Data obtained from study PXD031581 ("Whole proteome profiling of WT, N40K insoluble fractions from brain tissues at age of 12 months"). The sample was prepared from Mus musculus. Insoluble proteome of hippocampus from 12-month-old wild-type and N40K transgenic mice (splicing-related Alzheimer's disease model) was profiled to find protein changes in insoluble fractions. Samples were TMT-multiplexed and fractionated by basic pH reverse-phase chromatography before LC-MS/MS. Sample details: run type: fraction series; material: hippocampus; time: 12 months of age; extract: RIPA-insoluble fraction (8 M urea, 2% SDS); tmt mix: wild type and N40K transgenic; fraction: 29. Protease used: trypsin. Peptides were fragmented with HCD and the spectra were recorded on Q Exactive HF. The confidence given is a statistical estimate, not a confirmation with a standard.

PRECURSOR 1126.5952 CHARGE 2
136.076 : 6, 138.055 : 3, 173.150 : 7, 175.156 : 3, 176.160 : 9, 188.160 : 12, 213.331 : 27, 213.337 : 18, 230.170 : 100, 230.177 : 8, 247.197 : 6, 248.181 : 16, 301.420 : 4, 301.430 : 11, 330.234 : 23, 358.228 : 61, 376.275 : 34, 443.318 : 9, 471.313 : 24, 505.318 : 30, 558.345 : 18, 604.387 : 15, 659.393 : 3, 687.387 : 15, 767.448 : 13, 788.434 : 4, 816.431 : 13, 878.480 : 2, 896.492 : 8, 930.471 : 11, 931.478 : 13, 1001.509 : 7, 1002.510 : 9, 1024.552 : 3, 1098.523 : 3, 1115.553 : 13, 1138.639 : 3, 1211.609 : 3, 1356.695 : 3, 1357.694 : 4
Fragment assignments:
376.275 → y1
505.318 → y2
604.387 → y3
767.448 → y4
896.492 → y5
1024.552 → y6
358.228 → b1
471.313 → b2
558.345 → b3
687.387 → b4
816.431 → b5
930.471 → b6
1001.509 → b7
1115.553 → b8
1356.695 → b10
878.480 → y5-H2O
1098.523 → b8-NH3
1211.609 → b9-NH3
330.234 → a1
443.318 → a2
659.393 → a4
788.434 → a5
136.076 → Y immonium
230.170 → tag ion
931.478 → b6 iso1
1357.694 → b10 iso1
Matches:
- [+229.1629]-QLSEENANLQEYVEK[+229.1629]	confident, 99%
Modified residues: a TMT 6/10/11-plex tag on the N-terminus and a TMT 6/10/11-plex tag on K15
Molecular formula: C92[13C]8H160N22[15N]2O34
Theoretical neutral mass: 2251.1738 Da
Error: +0.9 ppm
Share of listed intensity explained: 76%
Bond coverage: 14 of 14
From protein: Microtubule-associated tumor suppressor candidate 2 homolog (Mtus2, Q3UHD3)
Position in protein: 1284-1298
Protein's organism: Mus musculus
Neutral mass: 2251.176 Da
Order not shown by the fragments: none